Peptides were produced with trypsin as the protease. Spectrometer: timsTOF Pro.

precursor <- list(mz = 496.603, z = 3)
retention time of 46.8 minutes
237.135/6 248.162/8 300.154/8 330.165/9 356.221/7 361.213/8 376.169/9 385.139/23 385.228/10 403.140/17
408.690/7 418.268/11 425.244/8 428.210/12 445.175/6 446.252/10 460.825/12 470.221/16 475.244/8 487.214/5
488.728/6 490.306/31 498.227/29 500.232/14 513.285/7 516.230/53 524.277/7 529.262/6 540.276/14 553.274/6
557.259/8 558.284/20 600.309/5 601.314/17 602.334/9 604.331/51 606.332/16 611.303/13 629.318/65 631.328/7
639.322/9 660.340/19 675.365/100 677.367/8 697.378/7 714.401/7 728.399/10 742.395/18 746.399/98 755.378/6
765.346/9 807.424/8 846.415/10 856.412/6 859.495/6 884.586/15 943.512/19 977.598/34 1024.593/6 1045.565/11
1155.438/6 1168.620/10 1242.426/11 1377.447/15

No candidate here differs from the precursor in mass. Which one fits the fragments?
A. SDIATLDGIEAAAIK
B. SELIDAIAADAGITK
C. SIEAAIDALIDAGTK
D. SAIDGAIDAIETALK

The answer is B. For the b and y ions, the match counts are 1 for A, 11 for B, 3 for C and 0 for D.

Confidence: near certain
Peaks accounted for:
mz,ion
248.162,y2
330.165,b3
356.221,internal ELI
418.268,y4
425.244,b4-H2O
540.276,b5-H2O
558.284,b5
604.331,y6
611.303,b6-H2O
629.318,b6
675.365,y7
728.399,y8-H2O
742.395,b7
746.399,y8
859.495,y9
1045.565,y11